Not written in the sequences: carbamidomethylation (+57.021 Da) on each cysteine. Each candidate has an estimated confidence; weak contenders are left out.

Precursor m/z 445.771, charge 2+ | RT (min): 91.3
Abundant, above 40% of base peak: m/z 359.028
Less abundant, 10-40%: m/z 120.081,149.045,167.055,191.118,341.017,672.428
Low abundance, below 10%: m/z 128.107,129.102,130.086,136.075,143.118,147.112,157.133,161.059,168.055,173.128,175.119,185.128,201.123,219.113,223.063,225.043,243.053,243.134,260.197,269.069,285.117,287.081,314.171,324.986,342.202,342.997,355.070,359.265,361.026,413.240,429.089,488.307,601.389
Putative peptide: AFALEVIK - very high
Calculated monoisotopic mass: 889.5273 Da
Share of listed intensity explained: 32%
Backbone bonds with an ion: 6 of 7
Source protein: Inorganic pyrophosphatase 2, mitochondrial (PPA2, Q9H2U2)
Position in protein: 262-269
Ions assigned: 120.08 is imm F, 129.10 is y1-H2O, 130.09 is y1-NH3, 147.11 is y1, 191.12 is a2, 219.11 is b2, 260.20 is y2, 314.17 is internal-ALE, 342.20 is internal-LEV, 359.27 is y3, 413.24 is internal-ALEV, 488.31 is y4, 601.39 is y5, 672.43 is y6

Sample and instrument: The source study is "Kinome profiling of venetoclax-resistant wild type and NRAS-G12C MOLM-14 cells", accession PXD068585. This sample is of Homo sapiens origin. Experimental condition: strain: MOLM-14; material: cells; genotype: NRAS G12C; extract: multiplexed kinase inhibitor bead enrichment. The sample was digested using trypsin. Instrument: Q Exactive HF; fragmentation: HCD.